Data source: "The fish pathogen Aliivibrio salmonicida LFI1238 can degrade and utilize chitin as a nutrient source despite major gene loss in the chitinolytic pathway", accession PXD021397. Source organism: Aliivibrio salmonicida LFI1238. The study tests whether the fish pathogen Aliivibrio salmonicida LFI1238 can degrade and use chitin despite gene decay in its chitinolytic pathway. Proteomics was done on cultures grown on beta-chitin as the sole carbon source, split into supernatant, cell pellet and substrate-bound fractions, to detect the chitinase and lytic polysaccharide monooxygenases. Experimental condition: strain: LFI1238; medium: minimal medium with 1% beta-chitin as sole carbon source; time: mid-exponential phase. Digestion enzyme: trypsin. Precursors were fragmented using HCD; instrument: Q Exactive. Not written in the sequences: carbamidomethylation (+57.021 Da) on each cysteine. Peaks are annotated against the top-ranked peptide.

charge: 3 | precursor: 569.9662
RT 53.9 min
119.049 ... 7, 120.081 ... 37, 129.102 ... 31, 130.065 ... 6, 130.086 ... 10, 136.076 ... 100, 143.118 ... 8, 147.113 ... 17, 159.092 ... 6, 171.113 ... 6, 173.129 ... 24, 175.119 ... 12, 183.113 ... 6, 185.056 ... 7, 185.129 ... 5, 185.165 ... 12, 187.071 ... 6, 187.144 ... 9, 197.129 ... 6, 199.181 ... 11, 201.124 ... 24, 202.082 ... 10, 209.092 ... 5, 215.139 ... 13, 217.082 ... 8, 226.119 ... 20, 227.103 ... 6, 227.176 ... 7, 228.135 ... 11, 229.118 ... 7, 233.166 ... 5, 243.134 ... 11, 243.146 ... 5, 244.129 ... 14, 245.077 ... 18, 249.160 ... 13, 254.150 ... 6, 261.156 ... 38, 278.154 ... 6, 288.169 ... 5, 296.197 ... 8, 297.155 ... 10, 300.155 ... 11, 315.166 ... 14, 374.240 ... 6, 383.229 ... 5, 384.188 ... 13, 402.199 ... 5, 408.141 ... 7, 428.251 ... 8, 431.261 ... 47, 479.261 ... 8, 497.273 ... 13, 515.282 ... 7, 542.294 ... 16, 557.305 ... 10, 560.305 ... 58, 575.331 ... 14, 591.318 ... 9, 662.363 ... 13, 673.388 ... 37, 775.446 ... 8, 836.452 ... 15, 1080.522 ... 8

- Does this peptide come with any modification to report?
  No modification to report.

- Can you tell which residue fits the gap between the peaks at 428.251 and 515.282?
  A gap of 87.031 fits serine (S), residue mass 87.032.

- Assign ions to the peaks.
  {"147.113": "y1+", "261.156": "y2+", "374.240": "y3+", "431.261": "y4+", "560.305": "y5+", "673.388": "y6+", "836.452": "y7+", "1080.522": "y9+", "201.124": "b2+", "428.251": "b4+", "515.282": "b5+", "129.102": "y1-H2O+", "130.086": "y1-NH3+", "243.146": "y2-H2O+", "244.129": "y2-NH3+", "542.294": "y5-H2O+", "183.113": "b2-H2O+", "296.197": "b3-H2O+", "497.273": "b5-H2O+", "173.129": "a2+", "143.118": "GL-CO internal", "171.113": "GL internal", "187.071": "EG internal", "202.082": "NS internal", "215.139": "IE-CO internal", "217.082": "DE-CO internal", "228.135": "LN internal", "229.118": "ID internal", "243.134": "IE internal", "245.077": "DE internal", "297.155": "SLN-H2O internal", "300.155": "IEG internal", "315.166": "SLN internal", "402.199": "SLNS internal", "408.141": "DEY internal", "136.076": "imm(Y)"}

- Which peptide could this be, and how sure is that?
  - ISLNSIDEYIEGLNK, probability 0.99

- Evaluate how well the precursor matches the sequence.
  The m/z should be 569.9648 in theory, so the error is +2.4 ppm.

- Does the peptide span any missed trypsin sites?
  The peptide contains none.